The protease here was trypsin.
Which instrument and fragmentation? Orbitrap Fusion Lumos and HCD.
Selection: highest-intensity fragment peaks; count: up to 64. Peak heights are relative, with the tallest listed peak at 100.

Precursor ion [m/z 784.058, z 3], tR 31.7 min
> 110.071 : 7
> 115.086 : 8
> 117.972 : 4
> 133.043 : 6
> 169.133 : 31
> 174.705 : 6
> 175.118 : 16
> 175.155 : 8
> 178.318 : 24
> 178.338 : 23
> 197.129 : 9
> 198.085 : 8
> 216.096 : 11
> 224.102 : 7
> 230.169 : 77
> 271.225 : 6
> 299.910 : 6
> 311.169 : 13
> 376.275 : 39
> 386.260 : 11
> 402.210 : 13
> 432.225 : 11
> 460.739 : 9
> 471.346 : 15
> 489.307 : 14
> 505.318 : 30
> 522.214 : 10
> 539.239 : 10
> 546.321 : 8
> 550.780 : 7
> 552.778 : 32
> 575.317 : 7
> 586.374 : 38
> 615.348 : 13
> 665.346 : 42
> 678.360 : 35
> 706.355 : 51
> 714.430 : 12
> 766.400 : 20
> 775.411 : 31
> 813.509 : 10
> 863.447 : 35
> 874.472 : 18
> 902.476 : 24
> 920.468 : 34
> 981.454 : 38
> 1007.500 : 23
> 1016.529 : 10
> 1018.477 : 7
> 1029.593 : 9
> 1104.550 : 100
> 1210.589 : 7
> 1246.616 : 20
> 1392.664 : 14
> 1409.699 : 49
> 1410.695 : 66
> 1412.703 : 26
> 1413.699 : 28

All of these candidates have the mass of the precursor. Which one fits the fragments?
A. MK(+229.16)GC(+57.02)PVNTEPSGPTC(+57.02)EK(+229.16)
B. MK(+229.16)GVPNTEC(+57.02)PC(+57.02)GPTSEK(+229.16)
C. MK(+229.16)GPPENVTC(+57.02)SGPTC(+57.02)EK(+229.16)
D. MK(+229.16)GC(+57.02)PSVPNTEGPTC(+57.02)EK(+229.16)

Pick A, MK(+229.16)GC(+57.02)PVNTEPSGPTC(+57.02)EK(+229.16). Matched b and y ion counts: 18 for A, 8 for B, 11 for C and 12 for D.

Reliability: 0.99
Fragment ions:
ion	m/z
y1	376.28
y2	505.32
y3	665.35
y4	766.40
y5	863.45
y5^2	432.23
y6	920.47
y6^2	460.74
y7	1007.50
y8	1104.55
y8^2	552.78
b2	489.31
b3	546.32
b4	706.36
b5^2	402.21
b6	902.48
b7	1016.53
b9	1246.62
b8-17^2	550.78
a4	678.36
internal PV-28	169.13
internal PV	197.13
internal NT-18	198.09
internal NT	216.10
internal PVN	311.17
internal K(+229.16)GC(+57.02)	575.32
Imm-C(cam)	133.04
intact tag	230.17